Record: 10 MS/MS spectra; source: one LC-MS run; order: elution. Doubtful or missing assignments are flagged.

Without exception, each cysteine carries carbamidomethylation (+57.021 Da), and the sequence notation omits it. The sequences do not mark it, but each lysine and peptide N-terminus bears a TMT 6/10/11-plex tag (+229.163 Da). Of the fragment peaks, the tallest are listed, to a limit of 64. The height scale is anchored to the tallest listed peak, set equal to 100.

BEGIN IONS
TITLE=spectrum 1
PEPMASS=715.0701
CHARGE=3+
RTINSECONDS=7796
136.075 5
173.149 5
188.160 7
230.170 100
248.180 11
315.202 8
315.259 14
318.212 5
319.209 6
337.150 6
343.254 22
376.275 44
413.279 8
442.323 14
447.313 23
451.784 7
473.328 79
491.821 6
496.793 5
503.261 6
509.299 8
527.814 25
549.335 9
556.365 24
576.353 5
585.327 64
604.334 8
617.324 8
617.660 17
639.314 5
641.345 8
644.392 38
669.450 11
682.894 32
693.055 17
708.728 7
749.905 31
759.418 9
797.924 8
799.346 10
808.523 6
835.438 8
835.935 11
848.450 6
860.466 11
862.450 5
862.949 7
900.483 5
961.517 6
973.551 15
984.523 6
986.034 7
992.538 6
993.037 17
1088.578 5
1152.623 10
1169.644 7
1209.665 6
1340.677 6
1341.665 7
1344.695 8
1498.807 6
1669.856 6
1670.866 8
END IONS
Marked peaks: 376.275 y1 +K, 473.328 y2 +P, 644.392 y4 +GN, 759.418 y5 +D, 860.466 y6 +T, 973.551 y7 +I, 1088.578 y8 +D, 900.483 y14++, 343.254 b1 +L, 442.323 b2 +V, 556.365 b3 +N, 669.450 b4 +I, 413.279 b5++ +R, 527.814 b7++ +ND, 1169.644 b8 +D, 585.327 b8++, 1498.807 b11 +ITD, 749.905 b11++, 1669.856 b13 +GN, 835.438 b13++, 808.523 b5-NH3, 1152.623 b8-NH3, 315.259 a1, 708.728 precursor-H2O+++, 230.170 whole tag, 835.935 b13++ isotope, 1670.866 b13 isotope
Peptide matches:
#1 LVNIRNDDITDGNPK with an M+1 precursor	almost certain
Modified residues: only the fixed ones

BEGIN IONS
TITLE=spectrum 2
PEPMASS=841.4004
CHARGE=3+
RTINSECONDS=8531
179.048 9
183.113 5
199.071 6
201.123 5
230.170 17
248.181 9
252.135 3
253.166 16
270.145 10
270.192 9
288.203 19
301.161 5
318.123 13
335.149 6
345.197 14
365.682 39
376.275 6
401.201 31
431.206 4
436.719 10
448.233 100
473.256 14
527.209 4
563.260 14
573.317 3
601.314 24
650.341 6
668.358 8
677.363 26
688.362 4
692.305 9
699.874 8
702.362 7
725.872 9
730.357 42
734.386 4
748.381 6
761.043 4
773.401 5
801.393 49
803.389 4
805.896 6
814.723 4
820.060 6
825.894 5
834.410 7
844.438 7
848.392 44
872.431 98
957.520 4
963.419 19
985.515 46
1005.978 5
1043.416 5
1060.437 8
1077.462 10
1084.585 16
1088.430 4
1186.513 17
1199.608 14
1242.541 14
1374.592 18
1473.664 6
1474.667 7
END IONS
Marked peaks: 179.048 y1 +C, 335.149 y2 +R, 448.233 y3 +L, 563.260 y4 +D, 692.305 y5 +E, 848.392 y7 +GV, 963.419 y8 +D, 1077.462 y9 +N, 345.197 b1 +D, 473.256 b2 +Q, 601.314 b3 +Q, 730.357 b4 +E, 801.393 b5 +A, 872.431 b6 +A, 985.515 b7 +L, 1084.585 b8 +V, 1199.608 b9 +D, 318.123 y2-NH3, 431.206 y3-NH3, 1060.437 y9-NH3, 1374.592 y12-CH4SO, 1473.664 y13-CH4SO, 573.317 a3, 702.362 a4, 773.401 a5, 844.438 a6, 957.520 a7, 820.060 precursor-CH4SO+++, 270.192 int(LR), 230.170 whole tag, 1474.667 y13-CH4SO isotope
Peptide matches:
#1 DQQEAALVDM[Oxidation]VNDGVEDLRC	highly likely
Modified residues: oxidation on M10
Error: +6.6 ppm
Taxon: Homo sapiens
Specificity: one end was not made by the enzyme

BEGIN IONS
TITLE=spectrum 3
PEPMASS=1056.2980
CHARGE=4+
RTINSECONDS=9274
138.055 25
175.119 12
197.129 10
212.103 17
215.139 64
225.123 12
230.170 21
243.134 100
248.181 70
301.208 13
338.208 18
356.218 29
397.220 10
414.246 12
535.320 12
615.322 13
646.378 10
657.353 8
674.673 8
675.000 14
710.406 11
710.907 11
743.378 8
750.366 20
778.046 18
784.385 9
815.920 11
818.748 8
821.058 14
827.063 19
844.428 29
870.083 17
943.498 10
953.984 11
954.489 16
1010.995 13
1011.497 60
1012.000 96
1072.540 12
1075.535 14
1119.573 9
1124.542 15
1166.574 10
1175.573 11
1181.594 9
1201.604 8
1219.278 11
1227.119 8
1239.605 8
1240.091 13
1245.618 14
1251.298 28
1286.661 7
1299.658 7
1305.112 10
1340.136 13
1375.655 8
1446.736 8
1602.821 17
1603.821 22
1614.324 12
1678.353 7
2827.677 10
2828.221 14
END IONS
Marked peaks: 175.119 y1 +R, 414.246 y4 +PAA, 615.322 y6 +NS, 743.378 y7 +Q, 844.428 y8 +T, 943.498 y9 +V, 1072.540 y10 +E, 1299.658 y12 +VQ, 1446.736 y13 +F, 1602.821 y15 +GV, 1201.604 y22++, 1286.661 y24++ +GL, 397.220 y4-NH3, 230.170 whole tag, 1603.821 y15 isotope
Peptide matches:
#1 ELLLPNWQGSGSHGLTIAQRDDGVFVQEVTQNSPAAR with an M+2 precursor	more likely than not
#2 ELLLPN[Deamidated]WQGSGSHGLTIAQRDDGVFVQEVTQNSPAAR with an M+1 precursor	less likely
Either deamidation, or the instrument picked a heavier isotope.
Taxon: Homo sapiens

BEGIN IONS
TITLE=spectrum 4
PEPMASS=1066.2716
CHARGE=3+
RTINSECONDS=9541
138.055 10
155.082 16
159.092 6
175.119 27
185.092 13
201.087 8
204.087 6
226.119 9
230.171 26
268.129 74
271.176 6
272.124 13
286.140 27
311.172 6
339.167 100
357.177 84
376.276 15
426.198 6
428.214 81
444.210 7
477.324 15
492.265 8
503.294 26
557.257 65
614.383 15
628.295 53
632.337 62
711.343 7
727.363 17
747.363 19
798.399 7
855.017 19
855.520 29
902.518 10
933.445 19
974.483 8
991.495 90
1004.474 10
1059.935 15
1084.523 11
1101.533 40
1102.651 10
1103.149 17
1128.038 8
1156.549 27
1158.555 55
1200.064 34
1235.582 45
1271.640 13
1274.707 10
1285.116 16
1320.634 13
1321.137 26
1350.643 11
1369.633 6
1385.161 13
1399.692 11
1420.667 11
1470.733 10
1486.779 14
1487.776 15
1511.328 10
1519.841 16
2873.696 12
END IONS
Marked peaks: 376.276 y1 +K, 477.324 y2 +T, 614.383 y3 +H, 855.520 y5 +QI, 855.017 y13++, 1102.651 y18++, 492.265 b2 +FD, 991.495 b6, 1274.707 b9 +IGI, 1486.779 b11 +PD, 974.483 b6-NH3, 1059.935 precursor-NH3+++, 230.171 whole tag, 1103.149 y18++ isotope, 1487.776 b11 isotope
Peptide matches:
#1 FDREVDIGIPDATGRLEILQIHTK with an M+2 precursor	highly likely
Modified residues: only the fixed ones
Taxon: Homo sapiens

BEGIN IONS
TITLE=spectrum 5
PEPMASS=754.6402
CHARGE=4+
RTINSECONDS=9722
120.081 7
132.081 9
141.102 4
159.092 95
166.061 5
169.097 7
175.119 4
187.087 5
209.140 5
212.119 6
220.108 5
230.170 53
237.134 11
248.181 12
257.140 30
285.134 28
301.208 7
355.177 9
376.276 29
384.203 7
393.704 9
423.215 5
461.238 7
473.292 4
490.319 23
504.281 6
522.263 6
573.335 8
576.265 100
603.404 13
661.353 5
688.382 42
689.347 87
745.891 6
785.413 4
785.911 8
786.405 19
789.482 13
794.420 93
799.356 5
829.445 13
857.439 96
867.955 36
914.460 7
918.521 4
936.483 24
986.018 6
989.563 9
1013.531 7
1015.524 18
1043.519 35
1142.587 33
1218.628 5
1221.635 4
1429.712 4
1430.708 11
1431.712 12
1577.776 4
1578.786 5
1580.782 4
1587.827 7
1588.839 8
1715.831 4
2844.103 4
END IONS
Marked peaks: 376.276 y1 +K, 490.319 y2 +N, 603.404 y3 +L, 789.482 y4 +W, 918.521 y5 +E, 989.563 y6 +A, 573.335 y7++ +R, 688.382 y9++ +TE, 745.891 y10++ +D, 1587.827 y11 +P, 794.420 y11++, 867.955 y12++ +F, 936.483 y13++ +H, 986.018 y14++ +V, 301.208 b1 +A, 461.238 b2 +C, 576.265 b3 +D, 689.347 b4 +L, 786.405 b5 +P, 857.439 b6 +A, 1043.519 b7 +W, 1142.587 b8 +V, 473.292 y2-NH3, 785.413 y11-H2O++, 785.911 y11-NH3++, 661.353 a4, 829.445 a6, 1015.524 a7, 141.102 int(PA-CO), 169.097 int(PA), 209.140 int(VH-CO), 237.134 int(VH), 257.140 int(HF-CO), 285.134 int(HF), 355.177 int(PAW), 384.203 int(VHF), 423.215 int(WVH), 120.081 immonium F, 159.092 immonium W, 230.170 whole tag, 1588.839 y11 isotope
Peptide matches:
#1 ACDLPAWVHFPDTERAEWLNK with an M+2 precursor	almost certain
Modified residues: only the fixed ones
Taxon: Homo sapiens

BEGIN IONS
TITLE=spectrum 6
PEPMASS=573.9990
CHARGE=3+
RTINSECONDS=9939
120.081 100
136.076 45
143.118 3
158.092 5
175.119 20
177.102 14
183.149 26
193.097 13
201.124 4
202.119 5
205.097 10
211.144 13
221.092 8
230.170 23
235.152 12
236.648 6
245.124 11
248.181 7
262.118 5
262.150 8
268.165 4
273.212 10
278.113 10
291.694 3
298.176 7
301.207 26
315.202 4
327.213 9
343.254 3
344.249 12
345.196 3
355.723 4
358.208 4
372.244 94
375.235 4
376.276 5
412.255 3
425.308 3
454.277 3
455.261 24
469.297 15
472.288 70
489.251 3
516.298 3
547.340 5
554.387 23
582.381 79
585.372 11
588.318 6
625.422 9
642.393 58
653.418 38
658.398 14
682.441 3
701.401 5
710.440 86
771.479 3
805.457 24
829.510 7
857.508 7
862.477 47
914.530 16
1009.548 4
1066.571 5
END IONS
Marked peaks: 175.119 y1 +R, 262.150 y2 +S, 375.235 y3 +I, 472.288 y4 +P, 236.648 y4++, 585.372 y5 +L, 642.393 y6 +G, 805.457 y7 +Y, 862.477 y8 +G, 1009.548 y9 +F, 1066.571 y10 +G, 301.207 b1 +A, 372.244 b2 +A, 469.297 b3 +P, 582.381 b4 +L, 653.418 b5 +A, 710.440 b6 +G, 857.508 b7 +F, 914.530 b8 +G, 158.092 y1-NH3, 245.124 y2-NH3, 358.208 y3-NH3, 454.277 y4-H2O, 455.261 y4-NH3, 273.212 a1, 344.249 a2, 554.387 a4, 625.422 a5, 682.441 a6, 829.510 a7, 177.102 int(GF-CO), 183.149 int(PL-CO), 193.097 int(GY-CO), 201.124 int(IS), 205.097 int(GF), 211.144 int(PL), 221.092 int(GY), 262.118 int(GFG), 268.165 int(GLP), 278.113 int(GYG), 298.176 int(PIS), 120.081 immonium F, 136.076 immonium Y, 230.170 whole tag
Peptide matches:
#1 AAPLAGFGYGLPISR with an M+1 precursor	highly likely
Modified residues: only the fixed ones

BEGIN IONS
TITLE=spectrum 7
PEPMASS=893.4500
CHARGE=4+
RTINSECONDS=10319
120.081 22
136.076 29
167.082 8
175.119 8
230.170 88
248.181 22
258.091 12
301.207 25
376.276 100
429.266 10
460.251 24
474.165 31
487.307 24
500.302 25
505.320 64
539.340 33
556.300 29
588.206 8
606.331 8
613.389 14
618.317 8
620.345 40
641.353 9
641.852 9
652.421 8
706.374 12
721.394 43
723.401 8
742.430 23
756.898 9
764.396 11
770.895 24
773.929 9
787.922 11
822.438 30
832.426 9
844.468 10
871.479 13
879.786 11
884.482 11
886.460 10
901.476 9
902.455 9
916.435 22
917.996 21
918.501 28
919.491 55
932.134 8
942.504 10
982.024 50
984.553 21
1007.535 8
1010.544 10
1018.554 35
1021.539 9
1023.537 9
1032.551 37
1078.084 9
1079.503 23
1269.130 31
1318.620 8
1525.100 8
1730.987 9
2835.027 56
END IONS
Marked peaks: 376.276 y1 +K, 505.320 y2 +E, 620.345 y3 +D, 721.394 y4 +T, 822.438 y5 +T, 919.491 y6 +P, 460.251 y6++, 301.207 b1 +A, 429.266 b2 +Q, 500.302 b3 +A, 613.389 b4 +L, 742.430 b5 +E, 871.479 b6 +E, 984.553 b7 +L, 723.401 b11++, 787.922 b12++ +E, 844.468 b13++ +L, 917.996 b14++ +F, 982.024 b15++ +Q, 1032.551 b16++ +T, 1269.130 b20++, 487.307 y2-H2O, 901.476 y6-H2O, 1023.537 b16-H2O++, 258.091 int(PC), 474.165 int(PCTD), 588.206 int(PCTDN), 120.081 immonium F, 230.170 whole tag, 918.501 b14++ isotope
Peptide matches:
#1 AQALEELTGFRELFQTPCTDNPTTDEK with an M+1 precursor	highly likely
#2 AQALEELTGFRELFQTPCTDN[Deamidated]PTTDEK	less likely
Either deamidation, or the instrument picked a heavier isotope.
Modified residues: only the fixed ones
Taxon: Homo sapiens

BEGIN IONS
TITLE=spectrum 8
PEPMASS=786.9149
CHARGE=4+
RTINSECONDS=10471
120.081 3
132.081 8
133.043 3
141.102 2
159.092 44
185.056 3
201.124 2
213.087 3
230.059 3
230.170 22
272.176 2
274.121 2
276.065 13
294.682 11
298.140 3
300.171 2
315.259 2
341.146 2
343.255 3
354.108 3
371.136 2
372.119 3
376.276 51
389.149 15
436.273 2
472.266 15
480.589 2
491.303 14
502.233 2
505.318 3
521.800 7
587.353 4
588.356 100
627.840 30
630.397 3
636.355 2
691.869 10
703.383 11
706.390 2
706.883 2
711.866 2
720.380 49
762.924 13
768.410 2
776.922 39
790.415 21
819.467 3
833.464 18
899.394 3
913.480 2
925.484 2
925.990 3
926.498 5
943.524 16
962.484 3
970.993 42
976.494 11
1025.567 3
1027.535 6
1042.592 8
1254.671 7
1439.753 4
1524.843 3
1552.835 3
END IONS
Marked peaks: 376.276 y1 +K, 491.303 y2 +D, 588.356 y3 +P, 294.682 y3++, 703.383 y4 +D, 790.415 y5 +S, 976.494 y6 +W, 343.255 b1 +I, 630.397 b3 +MR, 943.524 b6 +PTD, 472.266 b6++, 1042.592 b7 +V, 521.800 b7++, 1254.671 b9 +PD, 627.840 b9++, 691.869 b10++ +Q, 1439.753 b11 +G, 720.380 b11++, 1552.835 b12 +L, 776.922 b12++, 833.464 b13++ +L, 913.480 b14++ +C, 970.993 b15++ +D, 1027.535 b16++ +L, 926.498 b6-NH3, 1025.567 b7-NH3, 711.866 b11-NH3++, 768.410 b12-NH3++, 962.484 b15-NH3++, 315.259 a1, 1524.843 a12, 213.087 int(PD), 272.176 int(LW-CO), 274.121 int(LC), 276.065 int(CD), 300.171 int(LW), 341.146 int(PDQ), 389.149 int(LCD), 502.233 int(LLCD), 133.043 immonium C(cam), 159.092 immonium W, 230.170 whole tag
Peptide matches:
#1 IMRPTDVPDQGLLCDLLWSDPDK with an M+2 precursor	almost certain
Modified residues: only the fixed ones

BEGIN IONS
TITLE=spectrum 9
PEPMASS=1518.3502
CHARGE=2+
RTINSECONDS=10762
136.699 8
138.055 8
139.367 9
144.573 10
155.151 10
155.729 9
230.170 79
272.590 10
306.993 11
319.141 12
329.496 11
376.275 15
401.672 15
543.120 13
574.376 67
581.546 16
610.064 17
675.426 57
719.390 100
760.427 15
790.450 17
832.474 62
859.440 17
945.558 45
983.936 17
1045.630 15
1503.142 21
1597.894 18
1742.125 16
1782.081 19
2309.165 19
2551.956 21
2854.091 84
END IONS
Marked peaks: 376.275 y1 +K, 574.376 y3 +PT, 675.426 y4 +T, 790.450 y5 +D, 719.390 b5, 832.474 b6 +I, 945.558 b7 +L, 230.170 whole tag
Peptide matches:
#1 FGGIDILVNNASAISLTNTLDTPTK with an M+2 precursor	highly likely
Modified residues: only the fixed ones
Taxon: Homo sapiens

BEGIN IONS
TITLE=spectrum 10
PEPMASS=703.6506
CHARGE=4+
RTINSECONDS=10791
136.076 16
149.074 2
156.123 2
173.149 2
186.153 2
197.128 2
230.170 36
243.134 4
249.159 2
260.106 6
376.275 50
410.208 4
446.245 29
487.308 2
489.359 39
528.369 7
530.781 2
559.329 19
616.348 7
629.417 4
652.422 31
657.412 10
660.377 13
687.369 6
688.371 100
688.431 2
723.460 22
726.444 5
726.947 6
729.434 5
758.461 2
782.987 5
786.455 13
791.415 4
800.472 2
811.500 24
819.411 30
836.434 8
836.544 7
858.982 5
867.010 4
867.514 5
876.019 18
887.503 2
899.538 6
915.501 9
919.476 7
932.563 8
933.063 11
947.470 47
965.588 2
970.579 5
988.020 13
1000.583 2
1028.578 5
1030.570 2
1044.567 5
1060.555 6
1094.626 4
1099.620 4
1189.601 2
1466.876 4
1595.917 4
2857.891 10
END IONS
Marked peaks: 376.275 y1 +K, 489.359 y2 +L, 652.422 y3 +Y, 723.460 y4 +A, 836.544 y5 +L, 965.588 y6 +E, 1094.626 y7 +E, 726.444 y8++ +K, 782.987 y9++ +L, 811.500 y10++ +G, 876.019 y11++ +E, 932.563 y12++ +I, 446.245 b2 +TD, 559.329 b3 +L, 688.371 b4 +E, 819.411 b5 +M, 947.470 b6 +Q, 1060.555 b7 +I, 1189.601 b8 +E, 858.982 b11++ +GLK, 988.020 b13++ +EE, 1044.567 b14++ +L, 867.010 y11-H2O++, 867.514 y11-NH3++, 660.377 a4, 791.415 a5, 919.476 a6, 243.134 int(LE), 260.106 int(MQ), 487.308 int(KE), 528.369 int(GLK), 616.348 int(KEE), 657.412 int(EGLK), 729.434 int(LKEE), 136.076 immonium Y, 230.170 whole tag, 726.947 y8++ isotope, 933.063 y12++ isotope
Peptide matches:
#1 TDLEMQIEGLKEELAYLK with an M+1 precursor	almost certain
Modified residues: only the fixed ones
Taxon: Homo sapiens

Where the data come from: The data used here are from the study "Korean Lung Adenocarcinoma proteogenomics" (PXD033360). Biological source: Homo sapiens. Cleavage enzyme: trypsin. The peptide ions were fragmented by HCD; the mass spectrometer was Q Exactive.